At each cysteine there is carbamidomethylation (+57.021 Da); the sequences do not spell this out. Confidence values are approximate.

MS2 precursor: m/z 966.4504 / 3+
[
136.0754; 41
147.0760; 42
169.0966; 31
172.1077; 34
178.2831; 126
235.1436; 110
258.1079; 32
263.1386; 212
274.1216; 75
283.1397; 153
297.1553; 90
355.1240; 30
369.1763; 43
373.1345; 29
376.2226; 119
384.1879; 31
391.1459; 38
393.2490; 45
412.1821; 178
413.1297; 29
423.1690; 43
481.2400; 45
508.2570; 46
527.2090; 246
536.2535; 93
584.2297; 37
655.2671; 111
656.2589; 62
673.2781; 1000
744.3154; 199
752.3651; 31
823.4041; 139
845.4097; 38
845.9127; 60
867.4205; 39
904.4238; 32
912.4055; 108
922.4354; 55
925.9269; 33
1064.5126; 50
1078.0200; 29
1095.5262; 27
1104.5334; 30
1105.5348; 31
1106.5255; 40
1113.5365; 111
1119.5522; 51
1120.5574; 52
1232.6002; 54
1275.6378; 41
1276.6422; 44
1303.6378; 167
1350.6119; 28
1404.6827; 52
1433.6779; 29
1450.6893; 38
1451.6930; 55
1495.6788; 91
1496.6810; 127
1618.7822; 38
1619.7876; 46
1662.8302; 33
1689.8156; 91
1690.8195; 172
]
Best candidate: YVLCPSTTPSPAQPADRGSPAAPGQEDGA, 0.90
Monoisotopic mass: 2896.3298 Da
Share of listed intensity explained: 63%
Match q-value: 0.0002
Taxon: Homo sapiens
Observed mass: 2896.329 Da
Residues the ladder does not order: Y1-V2, P5-T8, P9-S10, P11-Q13, P14-S19, P20-A21, P23-Q25, E26-D27, G28-A29
Peak labels:
y7: 673.2781
internal PGQED: 527.2090
b2: 263.1386
y8: 744.3154
internal QPAD: 412.1821
internal PGQ: 283.1397
y16 isotope: 1496.6810
b3: 376.2226
y7-H2O: 655.2671
a2: 235.1436
y10: 912.4055
b4: 536.2535
y16: 1495.6788
internal PAQ: 297.1553
internal LC: 274.1216
b8: 922.4354
a4: 508.2570
internal PSPAQ: 481.2400
y2: 147.0760
immonium Y: 136.0754
b10: 1106.5255
y4: 391.1459
internal PGQEDG: 584.2297
b8-H2O: 904.4238
internal QE: 258.1079
internal SPAQ: 384.1879
internal PA: 169.0966
y4-H2O: 373.1345

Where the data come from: Taxon: Homo sapiens. Sample conditions: strain: U2OS; material: cells; genotype: overexpression of TMEM55B-GFP; extract: GFP immunoprecipitation, gel bands. The protease used was trypsin. Instrument: Orbitrap Fusion Lumos, HCD.